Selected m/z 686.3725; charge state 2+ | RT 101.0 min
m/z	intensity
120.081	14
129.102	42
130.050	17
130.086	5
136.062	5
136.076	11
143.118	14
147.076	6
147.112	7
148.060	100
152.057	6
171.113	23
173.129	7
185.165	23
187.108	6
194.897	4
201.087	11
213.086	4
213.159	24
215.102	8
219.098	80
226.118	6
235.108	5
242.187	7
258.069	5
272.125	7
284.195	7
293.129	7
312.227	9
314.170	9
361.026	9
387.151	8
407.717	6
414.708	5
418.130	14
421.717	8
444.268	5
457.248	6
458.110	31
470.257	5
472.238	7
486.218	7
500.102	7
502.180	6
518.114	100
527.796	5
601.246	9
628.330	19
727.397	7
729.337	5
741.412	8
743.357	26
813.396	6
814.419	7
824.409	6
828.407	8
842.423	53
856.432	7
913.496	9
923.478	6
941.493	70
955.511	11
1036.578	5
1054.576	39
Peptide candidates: {"LKDDGVDVVLVAE": "very high"}
Chemical formula: C60H102N14O22; Monoisotopic mass: 1370.7293 Da; Bonds covered: 9 of 12; Neutral mass: 1370.730 Da; Cleavage: one end was not made by the enzyme; Residues whose order the peaks leave open: L1-K2, G5-V6
Ion assignments: 130.050 (y1-H2O); 143.118 (VA-CO internal); 148.060 (y1); 171.113 (VA internal); 185.165 (VL-CO internal); 187.108 (VD-CO internal); 201.087 (y2-H2O); 213.159 (VL internal); 215.102 (VD internal); 219.098 (y2); 242.187 (b2); 272.125 (DGV internal); 284.195 (LVA internal); 312.227 (VVL internal); 314.170 (VDV internal); 387.151 (DDGV internal); 421.717 (b8++); 472.238 (b4); 527.796 (b10++); 628.330 (b6); 743.357 (b7); 824.409 (b8-H2O); 842.423 (b8); 913.496 (a9); 923.478 (b9-H2O); 941.493 (b9); 1054.576 (b10)

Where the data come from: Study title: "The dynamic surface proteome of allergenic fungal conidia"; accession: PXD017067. The study profiles surface-exposed and secreted proteins of allergenic fungal conidia by trypsin shaving, comparing the Aspergillus fumigatus surface proteome across growth temperatures and germination stages, and extends the comparison to Alternaria alternata, Penicillium rubens and Cladosporium herbarum. Experimental condition: strain: CEA10; material: resting conidia. enzyme=trypsin. Acquired on Q Exactive.